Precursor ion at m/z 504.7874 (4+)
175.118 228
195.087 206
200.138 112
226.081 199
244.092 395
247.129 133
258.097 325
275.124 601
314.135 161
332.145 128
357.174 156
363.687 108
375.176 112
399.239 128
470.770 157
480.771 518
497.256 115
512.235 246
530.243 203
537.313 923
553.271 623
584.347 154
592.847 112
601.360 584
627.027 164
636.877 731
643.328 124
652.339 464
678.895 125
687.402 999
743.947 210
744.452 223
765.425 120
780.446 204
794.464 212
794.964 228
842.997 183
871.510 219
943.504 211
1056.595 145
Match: HHGPTITAKLYGRAPQLR [0.99]
Modifications: none
Precursor mass error: +1.4 ppm
Intensity explained: 76%
Backbone bonds with an ion: 13 of 17
Protein: Protein AMBP (AMBP, P02760)
Location: 141-158
Annotation: 175.118 is y1, 195.087 is internal HG, 200.138 is internal AK, 247.129 is a2, 275.124 is b2, 314.135 is b3-H2O, 332.145 is b3, 363.687 is b7-H2O(2+), 399.239 is y7(2+), 480.771 is y8(2+), 512.235 is b5-H2O, 530.243 is b5, 537.313 is y9(2+), 584.347 is y5, 592.847 is y10-NH3(2+), 601.360 is y10(2+), 627.027 is y17(3+), 636.877 is y11(2+), 643.328 is b6, 678.895 is y12-NH3(2+), 687.402 is y12(2+), 743.947 is y13(2+), 744.452 is y13(2+) isotope, 780.446 is y7-NH3, 794.464 is y14(2+), 794.964 is y14(2+) isotope, 842.997 is y15(2+), 871.510 is y16(2+), 943.504 is b9, 1056.595 is b10

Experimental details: The sample comes from Homo sapiens. Sample conditions: material: urine; method: MStern blot, Q Exactive, 75 min gradient, DDA. Peptides were produced with trypsin as the protease. Fragmented by HCD.